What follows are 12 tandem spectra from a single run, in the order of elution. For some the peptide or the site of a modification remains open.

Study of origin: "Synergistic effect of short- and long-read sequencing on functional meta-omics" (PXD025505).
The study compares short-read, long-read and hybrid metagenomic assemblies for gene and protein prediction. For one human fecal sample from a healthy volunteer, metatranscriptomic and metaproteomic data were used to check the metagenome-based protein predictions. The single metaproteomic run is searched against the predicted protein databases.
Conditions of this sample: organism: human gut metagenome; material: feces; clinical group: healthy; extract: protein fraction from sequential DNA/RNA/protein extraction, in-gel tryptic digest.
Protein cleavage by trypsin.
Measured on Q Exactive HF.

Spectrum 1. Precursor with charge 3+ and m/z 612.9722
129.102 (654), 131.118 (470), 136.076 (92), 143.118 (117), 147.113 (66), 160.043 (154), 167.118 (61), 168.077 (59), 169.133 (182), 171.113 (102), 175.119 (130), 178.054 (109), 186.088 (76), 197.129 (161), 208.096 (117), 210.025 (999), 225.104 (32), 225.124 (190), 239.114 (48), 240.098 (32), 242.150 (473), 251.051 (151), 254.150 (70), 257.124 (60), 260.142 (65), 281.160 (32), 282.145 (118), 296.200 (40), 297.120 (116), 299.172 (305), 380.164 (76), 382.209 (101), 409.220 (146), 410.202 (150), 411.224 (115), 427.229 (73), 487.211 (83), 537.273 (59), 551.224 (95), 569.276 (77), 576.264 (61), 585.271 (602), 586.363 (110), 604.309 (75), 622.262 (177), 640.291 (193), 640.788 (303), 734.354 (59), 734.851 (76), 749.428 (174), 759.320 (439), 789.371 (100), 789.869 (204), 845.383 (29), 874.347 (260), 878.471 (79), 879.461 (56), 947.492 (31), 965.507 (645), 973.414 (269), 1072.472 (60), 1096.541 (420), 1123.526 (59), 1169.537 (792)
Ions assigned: 175.119 = y1 | 551.224 = y4 | 622.262 = y5 | 759.320 = y6 | 380.164 = y6(2+) | 874.347 = y7 | 973.414 = y8 | 487.211 = y8(2+) | 1169.537 = y10 | 585.271 = y10(2+) | 734.354 = y13(2+) | 242.150 = b2 | 427.229 = b4 | 576.264 = y10-18(2+) | 640.291 = y11-18(2+) | 640.788 = y11-17(2+) | 789.371 = y14-18(2+) | 789.869 = y14-17(2+) | 225.124 = b2-17 | 409.220 = b4-18 | 410.202 = b4-17 | 143.118 = int GL-28 | 169.133 = int PV-28 | 171.113 = int GL | 186.088 = int QG | 197.129 = int PV | 257.124 = int QQ | 299.172 = int QGL | 411.224 = int PVVD | 734.851 = y13(2+)+i
Proposed sequence: LQQGLQPVVDHATC[Carbamidomethyl]S[Formyl]R
ID confidence: toss-up
Alternative assignments: LQQGLQPVVDHAT[Formyl]C[Carbamidomethyl]SR (toss-up)
Positional isomers that this scan does not fully resolve.

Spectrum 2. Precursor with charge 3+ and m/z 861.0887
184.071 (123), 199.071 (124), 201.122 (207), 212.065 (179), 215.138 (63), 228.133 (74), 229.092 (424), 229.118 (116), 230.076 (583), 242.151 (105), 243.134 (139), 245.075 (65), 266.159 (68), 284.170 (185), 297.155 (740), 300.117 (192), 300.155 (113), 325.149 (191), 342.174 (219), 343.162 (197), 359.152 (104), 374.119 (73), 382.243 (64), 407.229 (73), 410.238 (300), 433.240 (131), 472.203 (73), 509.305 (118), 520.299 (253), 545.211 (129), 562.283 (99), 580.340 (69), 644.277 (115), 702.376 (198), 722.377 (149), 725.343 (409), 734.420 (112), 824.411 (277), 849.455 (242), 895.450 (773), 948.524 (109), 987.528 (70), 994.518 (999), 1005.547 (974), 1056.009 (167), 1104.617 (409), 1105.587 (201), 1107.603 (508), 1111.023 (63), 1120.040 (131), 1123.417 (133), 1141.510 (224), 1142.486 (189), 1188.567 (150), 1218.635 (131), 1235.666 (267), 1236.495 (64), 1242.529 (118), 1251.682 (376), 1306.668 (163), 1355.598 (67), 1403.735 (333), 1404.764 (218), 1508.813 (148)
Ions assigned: 284.170 = y2 | 520.299 = y4 | 734.420 = y6 | 849.455 = y7 | 948.524 = y8 | 1005.547 = y9 | 1104.617 = y10 | 1251.682 = y11 | 1508.813 = y14 | 1120.040 = y20(2+) | 230.076 = b2 | 343.162 = b3 | 472.203 = b4 | 266.159 = y2-18 | 987.528 = y9-18 | 1111.023 = y20-18(2+) | 212.065 = b2-18 | 325.149 = b3-18 | 374.119 = int EDE
Proposed sequence: NN[Deamidated]LEVEDEEGSLFVGVDTIHVHK
ID confidence: toss-up
Alternative assignments: NNLEVEDEEGSLFVGVDTIHVHK at M+1 (long shot); N[Deamidated]NLEVEDEEGSLFVGVDTIHVHK (long shot)

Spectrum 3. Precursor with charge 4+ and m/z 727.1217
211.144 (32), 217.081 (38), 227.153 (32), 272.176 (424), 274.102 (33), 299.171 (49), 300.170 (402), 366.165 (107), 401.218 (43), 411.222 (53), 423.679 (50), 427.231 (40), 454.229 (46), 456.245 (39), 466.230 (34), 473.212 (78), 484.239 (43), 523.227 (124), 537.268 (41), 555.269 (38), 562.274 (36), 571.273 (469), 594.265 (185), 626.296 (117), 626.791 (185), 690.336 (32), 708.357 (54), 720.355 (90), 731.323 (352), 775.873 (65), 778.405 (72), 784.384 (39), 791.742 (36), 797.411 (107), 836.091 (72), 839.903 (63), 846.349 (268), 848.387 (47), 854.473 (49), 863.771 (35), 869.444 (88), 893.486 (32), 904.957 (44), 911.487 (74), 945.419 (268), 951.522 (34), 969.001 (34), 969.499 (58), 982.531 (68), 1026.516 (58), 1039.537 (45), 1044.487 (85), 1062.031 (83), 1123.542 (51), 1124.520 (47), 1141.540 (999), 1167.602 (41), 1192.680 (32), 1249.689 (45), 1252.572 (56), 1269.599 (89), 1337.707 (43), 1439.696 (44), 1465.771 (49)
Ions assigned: 523.227 = y4 | 594.265 = y5 | 731.323 = y6 | 366.165 = y6(2+) | 846.349 = y7 | 423.679 = y7(2+) | 945.419 = y8 | 473.212 = y8(2+) | 1044.487 = y9 | 1141.540 = y10 | 571.273 = y10(2+) | 1269.599 = y11 | 1439.696 = y13 | 720.355 = y13(2+) | 784.384 = y14(2+) | 904.957 = y16(2+) | 969.001 = y17(2+) | 1026.516 = y18(2+) | 1062.031 = y19(2+) | 708.357 = y19(3+) | 778.405 = y21(3+) | 797.411 = y22(3+) | 869.444 = y24(3+) | 300.170 = b2 | 401.218 = b3 | 1124.520 = y10-17 | 562.274 = y10-18(2+) | 1252.572 = y11-17 | 626.296 = y11-18(2+) | 626.791 = y11-17(2+) | 775.873 = y14-17(2+) | 839.903 = y15-17(2+) | 272.176 = a2 | 211.144 = int PI | 217.081 = int TN[Deamidated] | 274.102 = int TN[Deamidated]G | 299.171 = int QGL | 411.222 = int PVVD | 427.231 = int LQQG | 969.499 = y17(2+)+i
Proposed sequence: LWTN[Deamidated]GPIADKLQQGLQPVVDHATC[Carbamidomethyl]SR
ID confidence: toss-up
Alternative assignments: LWTNGPIADKLQQGLQPVVDHATC[Carbamidomethyl]SR at M+1 (toss-up)
Either deamidation, or the instrument picked a heavier isotope.

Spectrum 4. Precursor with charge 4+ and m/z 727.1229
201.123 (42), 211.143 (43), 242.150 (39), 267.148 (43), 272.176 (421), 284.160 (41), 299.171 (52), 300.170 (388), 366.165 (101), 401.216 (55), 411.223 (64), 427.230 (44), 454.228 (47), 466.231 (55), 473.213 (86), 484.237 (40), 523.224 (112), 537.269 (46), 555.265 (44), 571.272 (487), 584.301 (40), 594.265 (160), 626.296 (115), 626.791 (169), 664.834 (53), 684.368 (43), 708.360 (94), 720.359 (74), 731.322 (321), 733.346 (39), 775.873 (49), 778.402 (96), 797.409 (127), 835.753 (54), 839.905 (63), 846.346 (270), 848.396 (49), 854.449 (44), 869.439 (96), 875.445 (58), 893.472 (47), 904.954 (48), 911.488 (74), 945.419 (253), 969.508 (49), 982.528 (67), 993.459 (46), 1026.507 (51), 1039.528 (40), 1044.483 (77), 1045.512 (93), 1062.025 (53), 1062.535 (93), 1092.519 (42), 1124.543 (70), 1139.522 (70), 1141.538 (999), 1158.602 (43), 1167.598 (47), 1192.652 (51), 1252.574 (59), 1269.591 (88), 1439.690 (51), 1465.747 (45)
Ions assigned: 523.224 = y4 | 594.265 = y5 | 731.322 = y6 | 366.165 = y6(2+) | 846.346 = y7 | 945.419 = y8 | 473.213 = y8(2+) | 1044.483 = y9 | 1141.538 = y10 | 571.272 = y10(2+) | 1269.591 = y11 | 1439.690 = y13 | 720.359 = y13(2+) | 904.954 = y16(2+) | 1026.507 = y18(2+) | 1062.025 = y19(2+) | 708.360 = y19(3+) | 778.402 = y21(3+) | 797.409 = y22(3+) | 835.753 = y23(3+) | 869.439 = y24(3+) | 300.170 = b2 | 401.216 = b3 | 854.449 = b8 | 1252.574 = y11-17 | 626.296 = y11-18(2+) | 626.791 = y11-17(2+) | 775.873 = y14-17(2+) | 839.905 = y15-17(2+) | 1158.602 = y21-17(2+) | 272.176 = a2 | 211.143 = int PI | 242.150 = int LQ | 299.171 = int QGL | 411.223 = int PVVD | 427.230 = int LQQG | 1062.535 = y19(2+)+i
Proposed sequence: LWTN[Deamidated]GPIADKLQQGLQPVVDHATC[Carbamidomethyl]SR
ID confidence: likely
Alternative assignments: LWTNGPIADKLQQGLQPVVDHATC[Carbamidomethyl]SR at M+1 (long shot)

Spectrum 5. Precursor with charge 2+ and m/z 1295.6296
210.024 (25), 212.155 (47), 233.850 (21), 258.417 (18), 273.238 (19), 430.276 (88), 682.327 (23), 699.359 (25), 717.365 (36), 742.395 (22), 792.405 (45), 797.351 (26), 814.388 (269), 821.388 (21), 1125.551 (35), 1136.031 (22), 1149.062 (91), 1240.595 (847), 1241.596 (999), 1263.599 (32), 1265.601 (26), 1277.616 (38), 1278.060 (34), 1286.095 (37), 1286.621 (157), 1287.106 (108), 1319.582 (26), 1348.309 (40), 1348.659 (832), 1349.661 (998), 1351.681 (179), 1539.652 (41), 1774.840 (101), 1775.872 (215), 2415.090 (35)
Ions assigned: 430.276 = y4 | 1348.659 = y12 | 1774.840 = y16 | 699.359 = b5 | 814.388 = b6 | 1125.551 = b9 | 1240.595 = b10 | 682.327 = b5-17 | 797.351 = b6-17 | 1286.095 = precursor-17(2+) | 1241.596 = b10+i | 1349.661 = y12+i
Proposed sequence: YEIHRDPTLDPSLMEMTEAALR at M+2
ID confidence: toss-up

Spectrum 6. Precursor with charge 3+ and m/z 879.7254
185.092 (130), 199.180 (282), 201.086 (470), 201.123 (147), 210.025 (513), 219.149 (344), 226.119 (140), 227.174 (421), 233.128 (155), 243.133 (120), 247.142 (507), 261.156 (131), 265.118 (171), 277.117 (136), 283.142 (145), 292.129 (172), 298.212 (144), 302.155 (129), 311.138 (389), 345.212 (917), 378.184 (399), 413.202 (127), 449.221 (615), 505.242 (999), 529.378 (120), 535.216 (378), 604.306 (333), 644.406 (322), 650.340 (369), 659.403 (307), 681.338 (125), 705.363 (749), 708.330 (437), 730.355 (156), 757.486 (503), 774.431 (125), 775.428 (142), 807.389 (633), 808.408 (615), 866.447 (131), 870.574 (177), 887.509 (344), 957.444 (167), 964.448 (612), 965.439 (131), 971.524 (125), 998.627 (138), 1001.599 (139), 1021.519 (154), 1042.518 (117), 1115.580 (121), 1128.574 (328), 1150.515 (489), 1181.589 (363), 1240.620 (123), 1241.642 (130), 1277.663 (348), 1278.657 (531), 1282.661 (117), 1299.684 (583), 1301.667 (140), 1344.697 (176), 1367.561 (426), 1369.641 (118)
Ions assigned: 345.212 = y3 | 505.242 = y4 | 604.306 = y5 | 705.363 = y6 | 964.448 = y8 | 1150.515 = y10 | 1367.561 = y12 | 247.142 = b2 | 378.184 = b3 | 449.221 = b4 | 219.149 = a2 | 413.202 = int SPLD
Proposed sequence: FVMAVSPLDC[Carbamidomethyl]M[Oxidation]GC[Carbamidomethyl]GEC[Carbamidomethyl]VTVC[Carbamidomethyl]PTK at M+3
ID confidence: likely
Alternative assignments: FVMAVSP[Oxidation]LDC[Carbamidomethyl]MGC[Carbamidomethyl]GEC[Carbamidomethyl]VTVC[Carbamidomethyl]PTK at M+3 (long shot)
Positional isomers that this scan does not fully resolve.

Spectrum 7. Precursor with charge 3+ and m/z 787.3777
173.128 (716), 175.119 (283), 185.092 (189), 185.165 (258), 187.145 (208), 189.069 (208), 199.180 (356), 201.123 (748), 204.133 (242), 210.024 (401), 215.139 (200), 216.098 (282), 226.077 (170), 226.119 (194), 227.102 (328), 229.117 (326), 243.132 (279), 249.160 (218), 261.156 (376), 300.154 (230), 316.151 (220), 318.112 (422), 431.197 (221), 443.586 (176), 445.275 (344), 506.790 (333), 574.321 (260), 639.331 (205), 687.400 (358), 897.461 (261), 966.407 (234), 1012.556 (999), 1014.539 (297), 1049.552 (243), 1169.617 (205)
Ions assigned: 204.133 = y2 | 261.156 = y3 | 445.275 = y5 | 574.321 = y6 | 687.400 = y7 | 1012.556 = y10 | 506.790 = y10(2+) | 189.069 = b2 | 318.112 = b3 | 431.197 = b4 | 300.154 = int GEL | 639.331 = int PEVLEA
Proposed sequence: MGELSSDYFTTNPEVLEAIGGK at M+2
ID confidence: likely
Alternative assignments: MGELSSDYFTTN[Deamidated]PEVLEAIGGK at M+1 (long shot)
Either deamidation, or the instrument picked a heavier isotope.

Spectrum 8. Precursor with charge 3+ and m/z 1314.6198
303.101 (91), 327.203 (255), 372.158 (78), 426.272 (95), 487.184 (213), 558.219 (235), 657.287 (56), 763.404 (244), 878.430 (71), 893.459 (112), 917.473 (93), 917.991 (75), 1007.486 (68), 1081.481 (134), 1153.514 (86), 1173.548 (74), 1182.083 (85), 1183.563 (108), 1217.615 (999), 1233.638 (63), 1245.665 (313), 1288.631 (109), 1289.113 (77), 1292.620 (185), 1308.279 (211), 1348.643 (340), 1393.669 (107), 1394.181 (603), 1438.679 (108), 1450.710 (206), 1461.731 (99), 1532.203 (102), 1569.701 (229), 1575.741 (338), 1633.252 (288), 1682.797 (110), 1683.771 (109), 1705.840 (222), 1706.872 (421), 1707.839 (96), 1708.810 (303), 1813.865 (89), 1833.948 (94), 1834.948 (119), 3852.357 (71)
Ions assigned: 763.404 = y7 | 878.430 = y8 | 1007.486 = y9 | 1217.615 = y11 | 1348.643 = y12 | 1461.731 = y13 | 1705.840 = y15 | 1833.948 = y16 | 917.473 = y16(2+) | 1182.083 = y20(2+) | 1394.181 = y24(2+) | 1450.710 = y25(2+) | 1532.203 = y26(2+) | 1575.741 = y27(2+) | 1633.252 = y28(2+) | 1682.797 = y29(2+) | 1153.514 = b10 | 1173.548 = y20-17(2+) | 372.158 = b3-18 | 487.184 = b4-18 | 558.219 = b5-18 | 657.287 = b6-18 | 1308.279 = precursor-17(3+) | 1834.948 = y16+i
Proposed sequence: ELM[Oxidation]DAVDSYIPN[Deamidated]PDREEDKPFLMPIEDVMTISGR at M+2
ID confidence: very likely

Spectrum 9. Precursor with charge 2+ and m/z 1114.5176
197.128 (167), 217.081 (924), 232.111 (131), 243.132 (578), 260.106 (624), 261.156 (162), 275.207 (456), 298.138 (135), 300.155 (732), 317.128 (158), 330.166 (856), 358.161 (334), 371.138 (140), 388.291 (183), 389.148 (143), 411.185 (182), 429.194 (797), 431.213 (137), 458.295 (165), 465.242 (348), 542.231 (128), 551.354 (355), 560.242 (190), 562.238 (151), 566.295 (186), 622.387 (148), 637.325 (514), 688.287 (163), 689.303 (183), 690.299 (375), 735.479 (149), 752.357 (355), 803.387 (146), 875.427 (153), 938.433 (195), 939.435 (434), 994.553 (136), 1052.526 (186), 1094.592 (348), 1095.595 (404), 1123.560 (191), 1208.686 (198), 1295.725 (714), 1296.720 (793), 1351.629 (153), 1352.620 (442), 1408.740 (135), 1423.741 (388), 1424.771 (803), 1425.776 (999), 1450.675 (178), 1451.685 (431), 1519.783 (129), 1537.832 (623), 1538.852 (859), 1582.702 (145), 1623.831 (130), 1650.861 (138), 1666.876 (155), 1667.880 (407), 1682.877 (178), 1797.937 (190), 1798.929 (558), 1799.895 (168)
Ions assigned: 261.156 = y2 | 465.242 = y4 | 566.295 = y5 | 637.325 = y6 | 752.357 = y7 | 938.433 = y8 | 1352.620 = y12 | 1451.685 = y13 | 1582.702 = y14 | 217.081 = b2 | 330.166 = b3 | 875.427 = b8 | 300.155 = int DAL | 939.435 = y8+i
Proposed sequence: SELVDTMVN[Deamidated]DALWDATGFNK at M+1
ID confidence: very likely

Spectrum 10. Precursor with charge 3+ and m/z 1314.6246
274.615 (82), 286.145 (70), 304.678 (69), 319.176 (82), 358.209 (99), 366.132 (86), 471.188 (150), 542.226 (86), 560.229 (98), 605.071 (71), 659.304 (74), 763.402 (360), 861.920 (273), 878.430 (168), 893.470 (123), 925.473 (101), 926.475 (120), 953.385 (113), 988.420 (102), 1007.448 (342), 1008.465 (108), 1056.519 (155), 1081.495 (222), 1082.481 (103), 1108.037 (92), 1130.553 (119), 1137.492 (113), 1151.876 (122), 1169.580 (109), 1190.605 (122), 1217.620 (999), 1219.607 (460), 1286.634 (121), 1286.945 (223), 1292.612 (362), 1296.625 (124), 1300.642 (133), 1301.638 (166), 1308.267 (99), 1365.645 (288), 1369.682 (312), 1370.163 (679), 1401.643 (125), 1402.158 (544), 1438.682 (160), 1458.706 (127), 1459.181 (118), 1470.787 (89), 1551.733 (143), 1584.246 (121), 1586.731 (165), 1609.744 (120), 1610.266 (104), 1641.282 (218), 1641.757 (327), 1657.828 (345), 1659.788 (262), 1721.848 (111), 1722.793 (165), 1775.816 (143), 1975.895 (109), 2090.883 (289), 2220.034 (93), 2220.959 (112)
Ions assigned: 319.176 = y3 | 763.402 = y7 | 878.430 = y8 | 1217.620 = y11 | 1721.848 = y15 | 925.473 = y16(2+) | 1402.158 = y24(2+) | 1458.706 = y25(2+) | 1641.282 = y28(2+) | 560.229 = b5 | 659.304 = b6 | 1137.492 = b10 | 1975.895 = b17 | 988.420 = b17(2+) | 2090.883 = b18 | 1300.642 = y12-64 | 893.470 = y16-64(2+) | 1370.163 = y24-64(2+) | 471.188 = b4-18 | 542.226 = b5-18 | 1401.643 = b24-18(2+) | 1292.612 = precursor-64(3+) | 1308.267 = precursor-17(3+) | 358.209 = int PFL | 1301.638 = y12-64+i
Proposed sequence: ELMDAVDSYIPN[Deamidated]PDREEDKPFLM[Oxidation]PIEDVMTISGR at M+2
ID confidence: very likely

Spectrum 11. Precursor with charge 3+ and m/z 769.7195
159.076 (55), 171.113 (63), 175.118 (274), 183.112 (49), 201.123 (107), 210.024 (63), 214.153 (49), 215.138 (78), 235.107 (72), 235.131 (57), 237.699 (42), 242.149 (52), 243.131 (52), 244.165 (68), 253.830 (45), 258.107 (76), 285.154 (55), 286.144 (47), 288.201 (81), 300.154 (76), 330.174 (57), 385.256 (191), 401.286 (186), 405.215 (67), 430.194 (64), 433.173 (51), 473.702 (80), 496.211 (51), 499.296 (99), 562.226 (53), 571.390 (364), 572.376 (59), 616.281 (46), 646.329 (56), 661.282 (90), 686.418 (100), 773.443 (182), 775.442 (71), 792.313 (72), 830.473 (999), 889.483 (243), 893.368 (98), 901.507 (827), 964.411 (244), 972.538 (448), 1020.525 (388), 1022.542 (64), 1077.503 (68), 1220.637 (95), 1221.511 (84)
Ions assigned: 175.118 = y1 | 288.201 = y2 | 401.286 = y3 | 571.390 = y5 | 686.418 = y6 | 773.443 = y7 | 830.473 = y8 | 901.507 = y9 | 972.538 = y10 | 171.113 = b2 | 286.144 = b3 | 433.173 = b4 | 562.226 = b5 | 661.282 = b6 | 792.313 = b7 | 893.368 = b8 | 964.411 = b9 | 1221.511 = b12 | 258.107 = int AAD | 300.154 = int ADL
Proposed sequence: GIDM[Oxidation]EVMTAAADLAAGSDAVILR at M+1
ID confidence: near certain

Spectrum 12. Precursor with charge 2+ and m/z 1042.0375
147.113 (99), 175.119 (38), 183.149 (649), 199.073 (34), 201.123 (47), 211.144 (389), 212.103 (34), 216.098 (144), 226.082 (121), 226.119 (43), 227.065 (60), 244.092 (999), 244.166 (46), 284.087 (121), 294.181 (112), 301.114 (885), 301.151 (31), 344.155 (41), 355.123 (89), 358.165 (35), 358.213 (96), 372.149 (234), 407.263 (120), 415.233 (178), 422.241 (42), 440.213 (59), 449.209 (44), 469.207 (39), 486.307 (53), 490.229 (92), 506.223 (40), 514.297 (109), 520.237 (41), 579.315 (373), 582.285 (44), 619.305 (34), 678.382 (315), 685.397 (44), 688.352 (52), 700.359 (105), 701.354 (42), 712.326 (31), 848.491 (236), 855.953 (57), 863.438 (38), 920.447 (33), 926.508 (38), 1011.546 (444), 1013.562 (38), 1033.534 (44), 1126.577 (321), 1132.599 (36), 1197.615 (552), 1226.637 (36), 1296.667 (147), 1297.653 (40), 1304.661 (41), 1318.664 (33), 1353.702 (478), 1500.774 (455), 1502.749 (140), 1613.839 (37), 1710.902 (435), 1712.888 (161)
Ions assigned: 147.113 = y1 | 294.181 = y2 | 407.263 = y3 | 579.315 = y5 | 678.382 = y6 | 848.491 = y8 | 1011.546 = y9 | 1126.577 = y10 | 1197.615 = y11 | 1296.667 = y12 | 1353.702 = y13 | 1500.774 = y14 | 1613.839 = y15 | 1710.902 = y16 | 855.953 = y16(2+) | 244.092 = b2 | 301.114 = b3 | 372.149 = b4 | 469.207 = b5 | 582.285 = b6 | 226.082 = b2-18 | 227.065 = b2-17 | 284.087 = b3-17 | 355.123 = b4-17 | 712.326 = b7-17 | 216.098 = a2 | 344.155 = a4 | 183.149 = int PI-28 | 211.144 = int PI | 226.119 = int GAP | 358.213 = int PIF | 415.233 = int PIFG | 514.297 = int PIFGV
Proposed sequence: NEGAPIFGVADYGIVGDLFK at M+1
ID confidence: near certain